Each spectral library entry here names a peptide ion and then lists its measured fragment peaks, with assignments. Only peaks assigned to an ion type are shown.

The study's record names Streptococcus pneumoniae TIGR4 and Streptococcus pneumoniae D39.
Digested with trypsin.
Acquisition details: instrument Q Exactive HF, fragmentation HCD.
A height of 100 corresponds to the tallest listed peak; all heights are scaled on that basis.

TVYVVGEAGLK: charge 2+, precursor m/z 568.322
MZ:673.383 height:22 ion:y7
MZ:574.312 height:21 ion:y6
MZ:388.252 height:14 ion:y4
MZ:201.123 height:35 ion:b2
MZ:173.129 height:100 ion:a2
MZ:147.113 height:16 ion:y1
MZ:136.076 height:37 ion:immonium Y
MZ:129.103 height:11 ion:y1-18
MZ:86.097 height:21 ion:immonium L/I
Confidence in the match: 0.99

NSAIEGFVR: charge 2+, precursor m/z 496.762
MZ:791.440 height:21 ion:y7
MZ:720.401 height:32 ion:y6
MZ:607.320 height:65 ion:y5
MZ:478.276 height:75 ion:y4
MZ:273.117 height:48 ion:b3
MZ:256.095 height:17 ion:b3-17
MZ:255.110 height:14 ion:b3-18
MZ:245.126 height:16 ion:a3
MZ:202.081 height:62 ion:b2
MZ:175.118 height:36 ion:y1
MZ:174.087 height:34 ion:a2
MZ:87.056 height:20 ion:a1
MZ:86.097 height:100 ion:immonium L/I
MZ:72.082 height:22 ion:immonium V
Confidence in the match: 0.99